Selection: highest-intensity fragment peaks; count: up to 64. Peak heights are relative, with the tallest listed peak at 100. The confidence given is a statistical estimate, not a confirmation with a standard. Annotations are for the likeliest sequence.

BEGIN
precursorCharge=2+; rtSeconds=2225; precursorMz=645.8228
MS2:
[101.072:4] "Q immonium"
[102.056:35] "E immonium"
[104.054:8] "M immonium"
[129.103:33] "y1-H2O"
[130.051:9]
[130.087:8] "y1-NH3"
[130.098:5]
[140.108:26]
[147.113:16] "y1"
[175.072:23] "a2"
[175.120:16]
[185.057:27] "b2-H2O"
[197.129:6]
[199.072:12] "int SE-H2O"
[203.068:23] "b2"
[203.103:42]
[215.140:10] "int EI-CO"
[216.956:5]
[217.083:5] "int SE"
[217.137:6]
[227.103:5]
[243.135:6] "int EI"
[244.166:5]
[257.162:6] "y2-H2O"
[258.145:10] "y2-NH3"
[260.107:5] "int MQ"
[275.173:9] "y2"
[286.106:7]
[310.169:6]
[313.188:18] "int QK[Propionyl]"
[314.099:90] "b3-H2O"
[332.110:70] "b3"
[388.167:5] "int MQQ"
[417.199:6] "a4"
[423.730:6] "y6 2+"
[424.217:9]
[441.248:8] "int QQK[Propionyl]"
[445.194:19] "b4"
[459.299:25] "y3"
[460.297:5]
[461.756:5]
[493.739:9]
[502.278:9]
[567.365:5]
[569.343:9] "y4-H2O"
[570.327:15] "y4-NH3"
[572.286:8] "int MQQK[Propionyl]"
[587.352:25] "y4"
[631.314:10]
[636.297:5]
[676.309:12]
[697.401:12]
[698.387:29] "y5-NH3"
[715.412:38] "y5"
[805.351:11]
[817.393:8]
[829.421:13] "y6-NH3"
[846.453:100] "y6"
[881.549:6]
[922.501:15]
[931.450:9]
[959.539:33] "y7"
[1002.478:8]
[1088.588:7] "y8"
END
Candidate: DSEIMQQK[Propionyl]QK
Probability correct: 90%
Bond coverage: 8 of 9; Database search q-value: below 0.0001; Protein's organism: Homo sapiens; Residues whose order the peaks leave open: D1-S2

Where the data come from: The origin of the sample is Homo sapiens. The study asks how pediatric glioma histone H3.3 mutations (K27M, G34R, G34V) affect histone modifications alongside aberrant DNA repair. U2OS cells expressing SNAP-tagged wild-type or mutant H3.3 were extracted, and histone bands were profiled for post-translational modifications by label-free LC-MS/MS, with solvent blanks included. The sample: strain: U2OS; material: cells (histone gel bands from total extract). Peptides were generated by digestion with trypsin. Fragmentation was carried out by HCD, with Q Exactive HF as the instrument.